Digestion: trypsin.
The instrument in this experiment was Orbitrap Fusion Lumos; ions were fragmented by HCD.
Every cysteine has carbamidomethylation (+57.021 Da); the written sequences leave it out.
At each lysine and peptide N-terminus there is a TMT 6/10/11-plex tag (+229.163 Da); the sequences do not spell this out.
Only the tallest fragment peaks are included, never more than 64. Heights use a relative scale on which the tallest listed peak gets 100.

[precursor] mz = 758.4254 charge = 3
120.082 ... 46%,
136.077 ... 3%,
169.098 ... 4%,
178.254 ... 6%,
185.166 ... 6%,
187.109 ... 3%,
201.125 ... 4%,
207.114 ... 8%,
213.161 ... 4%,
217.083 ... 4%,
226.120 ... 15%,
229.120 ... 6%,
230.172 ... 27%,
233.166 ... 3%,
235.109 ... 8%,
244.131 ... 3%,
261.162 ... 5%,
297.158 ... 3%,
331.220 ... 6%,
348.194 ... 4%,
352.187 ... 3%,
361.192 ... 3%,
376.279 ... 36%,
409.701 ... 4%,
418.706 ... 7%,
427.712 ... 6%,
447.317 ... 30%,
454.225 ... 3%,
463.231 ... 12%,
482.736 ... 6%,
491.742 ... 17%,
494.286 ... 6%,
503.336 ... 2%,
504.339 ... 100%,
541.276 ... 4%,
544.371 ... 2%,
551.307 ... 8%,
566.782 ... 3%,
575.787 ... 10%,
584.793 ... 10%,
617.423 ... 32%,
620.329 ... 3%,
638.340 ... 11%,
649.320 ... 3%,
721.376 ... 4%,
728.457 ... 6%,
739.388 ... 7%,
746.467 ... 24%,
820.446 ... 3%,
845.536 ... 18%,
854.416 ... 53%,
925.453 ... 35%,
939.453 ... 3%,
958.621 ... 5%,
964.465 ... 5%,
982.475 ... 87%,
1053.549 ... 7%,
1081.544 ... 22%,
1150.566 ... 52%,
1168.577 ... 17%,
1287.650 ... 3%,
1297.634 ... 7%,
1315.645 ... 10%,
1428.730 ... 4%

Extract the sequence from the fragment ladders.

Precursor m/z 758.4254, charge 3+, neutral mass 2272.254 Da.

y ions in order from the C-terminus, measured from water plus a proton (19.018):
y1 376.279: +357.261 = K(+229.16)
y2 447.317: +71.038 = A
y3 504.339: +57.022 = G
y4 617.423: +113.084 = L/I
y5 746.467: +129.044 = E
y6 845.536: +99.069 = V
y7 958.621: +113.085 = L/I
Taking the last y ion from MH+ leaves 1314.64 = an unread stretch

The b series goes from the N-terminus, and its starting value is a proton (1.007):
b1 331.220: +330.213 = T with the terminal +229.16
b2 494.286: +163.066 = Y
b3 551.307: +57.021 = G
b4 638.340: +87.033 = S
b5 739.388: +101.048 = T
b6 854.416: +115.028 = D
b7 925.453: +71.037 = A
b8 982.475: +57.022 = G
b9 1081.544: +99.069 = V
b10 1168.577: +87.033 = S
b11 1315.645: +147.068 = F
b12 1428.730: +113.085 = L/I

Peptide match TYGSTDAGVSFLVELGAK; calc. mass 2272.236 Da. The ladders do not distinguish L from I.

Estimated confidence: confident
Explained peaks:
* 120.082 = immonium F
* 136.077 = immonium Y
* 169.098 = int. VS-H2O
* 185.166 = int. LV-CO
* 187.109 = int. VS
* 201.125 = int. VE-CO
* 207.114 = int. SF-CO
* 213.161 = int. LV
* 217.083 = int. TD
* 226.120 = int. GVS-H2O
* 229.120 = int. VE
* 230.172 = whole tag
* 233.166 = int. FL-CO
* 235.109 = int. SF
* 244.131 = int. GVS
* 261.162 = int. FL
* 331.220 = b1
* 348.194 = int. SFL
* 376.279 = y1
* 447.317 = y2
* 494.286 = b2
* 504.339 = y3
* 551.307 = b3
* 617.423 = y4
* 620.329 = b4-H2O
* 638.340 = b4
* 721.376 = b5-H2O
* 728.457 = y5-H2O
* 739.388 = b5
* 746.467 = y5
* 845.536 = y6
* 854.416 = b6
* 925.453 = b7
* 958.621 = y7
* 964.465 = b8-H2O
* 982.475 = b8
* 1053.549 = a9
* 1081.544 = b9
* 1150.566 = b10-H2O
* 1168.577 = b10
* 1287.650 = a11
* 1297.634 = b11-H2O
* 1315.645 = b11
* 1428.730 = b12